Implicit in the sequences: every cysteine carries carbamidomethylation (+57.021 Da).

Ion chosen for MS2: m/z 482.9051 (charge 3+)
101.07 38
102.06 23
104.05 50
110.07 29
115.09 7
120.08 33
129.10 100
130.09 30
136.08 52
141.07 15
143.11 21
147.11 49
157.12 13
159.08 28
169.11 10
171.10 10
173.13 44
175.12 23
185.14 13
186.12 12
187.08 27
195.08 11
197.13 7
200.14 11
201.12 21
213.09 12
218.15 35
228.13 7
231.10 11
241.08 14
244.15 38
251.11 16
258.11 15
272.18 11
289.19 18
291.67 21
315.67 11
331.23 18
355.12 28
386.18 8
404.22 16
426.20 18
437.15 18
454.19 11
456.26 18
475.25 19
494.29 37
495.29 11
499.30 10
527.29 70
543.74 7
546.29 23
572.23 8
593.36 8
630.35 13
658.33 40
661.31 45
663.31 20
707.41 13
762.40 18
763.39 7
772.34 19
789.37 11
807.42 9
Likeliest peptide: LRGEAMQDAADAAK
P(correct): 0.99
PTMs: none | Chemical formula: C58H99N19O22S | Error: +0.1 ppm | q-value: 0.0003 | Observed mass: 1445.693 Da | Order not fixed by the main ion series: L1-E4
Assignments:
- immonium E, 102.06
- immonium M, 104.05
- y1-NH3, 130.09
- y1, 147.11
- y2-H2O, 200.14
- y2-NH3, 201.12
- y2, 218.15
- y3, 289.19
- y8-H2O++, 386.18
- y4, 404.22
- b4, 456.26
- y5, 475.25
- a5, 499.30
- b5, 527.29
- y6, 546.29
- b6, 658.33
- y7, 661.31
- y8-NH3, 772.34
- y8, 789.37

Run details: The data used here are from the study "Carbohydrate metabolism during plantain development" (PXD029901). The sample material stems from Musa AAB Group. Protein digestion was performed with trypsin. Analysis was carried out on Q Exactive.